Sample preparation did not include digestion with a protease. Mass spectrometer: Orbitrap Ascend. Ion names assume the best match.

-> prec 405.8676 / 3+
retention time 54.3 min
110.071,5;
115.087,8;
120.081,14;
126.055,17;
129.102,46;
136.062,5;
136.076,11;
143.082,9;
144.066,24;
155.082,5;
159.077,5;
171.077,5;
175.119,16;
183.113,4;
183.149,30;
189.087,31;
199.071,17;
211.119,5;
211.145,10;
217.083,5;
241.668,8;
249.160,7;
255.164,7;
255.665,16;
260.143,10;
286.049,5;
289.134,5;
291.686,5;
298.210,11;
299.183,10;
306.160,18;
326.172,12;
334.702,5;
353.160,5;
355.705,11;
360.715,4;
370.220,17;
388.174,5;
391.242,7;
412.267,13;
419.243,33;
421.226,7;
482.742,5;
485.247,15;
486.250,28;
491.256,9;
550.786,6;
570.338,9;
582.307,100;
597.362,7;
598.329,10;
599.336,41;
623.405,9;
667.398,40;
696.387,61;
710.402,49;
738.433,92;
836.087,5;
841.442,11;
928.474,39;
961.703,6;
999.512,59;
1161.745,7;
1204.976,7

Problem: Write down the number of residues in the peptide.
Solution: It has 10 residues.

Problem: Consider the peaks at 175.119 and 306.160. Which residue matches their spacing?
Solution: A difference of 131.041 is observed; it matches methionine (M), residue mass 131.040.

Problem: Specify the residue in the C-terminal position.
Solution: The residue is arginine (R).

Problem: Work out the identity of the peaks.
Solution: 175.119 -> y1 | 306.160 -> y2 | 419.243 -> y3 | 582.307 -> y4 | 710.402 -> y5 | 355.705 -> y5^2 | 841.442 -> y6 | 421.226 -> y6^2 | 928.474 -> y7 | 999.512 -> y8 | 550.786 -> y9^2 | 217.083 -> b2 | 289.134 -> y2-NH3 | 491.256 -> y8-H2O^2 | 199.071 -> b2-H2O | 189.087 -> a2 | 136.076 -> Y immonium

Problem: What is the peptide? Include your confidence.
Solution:
1. DTASMKYIMR [0.99]

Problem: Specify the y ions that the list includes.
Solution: y1, y2, y3, y4, y5, y6, y7, y8 and y9.

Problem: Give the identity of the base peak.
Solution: Identity of m/z 582.307: y4 - the last 4 residues (YIMR), charge 1+.

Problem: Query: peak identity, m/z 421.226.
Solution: m/z 421.226 is y6^2: the last 6 residues (MKYIMR), charge 2+.

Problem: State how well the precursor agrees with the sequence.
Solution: That is an error of +1.8 ppm, since the calculated m/z is 405.8669.